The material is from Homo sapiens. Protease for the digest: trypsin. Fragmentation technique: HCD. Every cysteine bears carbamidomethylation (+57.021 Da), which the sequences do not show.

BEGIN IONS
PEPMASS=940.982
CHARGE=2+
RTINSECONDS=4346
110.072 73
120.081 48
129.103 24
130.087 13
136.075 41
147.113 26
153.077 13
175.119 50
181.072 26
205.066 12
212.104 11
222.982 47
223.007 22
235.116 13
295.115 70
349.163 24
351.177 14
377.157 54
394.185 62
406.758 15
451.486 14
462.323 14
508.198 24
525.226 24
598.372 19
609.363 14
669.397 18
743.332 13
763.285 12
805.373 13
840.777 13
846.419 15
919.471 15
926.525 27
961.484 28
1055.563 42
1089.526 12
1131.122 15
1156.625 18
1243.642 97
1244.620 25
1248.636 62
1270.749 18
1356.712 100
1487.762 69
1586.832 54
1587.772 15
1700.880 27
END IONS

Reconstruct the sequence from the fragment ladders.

With a charge of 2+, the precursor at m/z 940.982 amounts to 1879.949 Da as a neutral molecule.

y series read C-terminus first; origin at water plus a proton (19.018):
y1 175.119: +156.101 = R
y ion 598.372: +423.253 = a gap (residues unknown)
y ion 669.397: +71.025 = A
y ion 926.525: +257.128 = perhaps A + W, or E + K (order unknown)
y ion 1055.563: +129.038 = E
y ion 1156.625: +101.062 = T
y ion 1243.642: +87.017 = S
y ion 1356.712: +113.070 = L/I
y ion 1487.762: +131.050 = M
y ion 1586.832: +99.070 = V
y ion 1700.880: +114.048 = N
Difference between MH+ and the last y ion: 180.08 = H with the terminal +43.01

b ions read from the N-terminal end; the starting point is a proton (1.007):
b1 181.072: +180.065 = H with the terminal +43.01
b2 295.115: +114.043 = N
b3 394.185: +99.070 = V
b4 525.226: +131.041 = M

That gives [Carbamyl]-HNVMLSTE[gap 257.128]A[gap 423.253]R; these steps do not settle the rest. Each L may be isoleucine.

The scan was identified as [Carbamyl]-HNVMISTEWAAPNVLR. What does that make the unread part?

257.128 = WA (calculated 257.116)
423.253 = PNVL (calculated 423.248)
Peptide mass: 1879.936 Da (calculated).

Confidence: 90%
What each peak is: immonium H at 110.072 | a1 at 153.077 | y1 at 175.119 | b1 at 181.072 | internal PN at 212.104 | b2 at 295.115 | b3-NH3 at 377.157 | b3 at 394.185 | b4-NH3 at 508.198 | b4 at 525.226 | y5 at 598.372 | y6 at 669.397 | y8 at 926.525 | y9 at 1055.563 | y10 at 1156.625 | y11 at 1243.642 | y12 at 1356.712 | y13 at 1487.762 | y14 at 1586.832 | y15 at 1700.880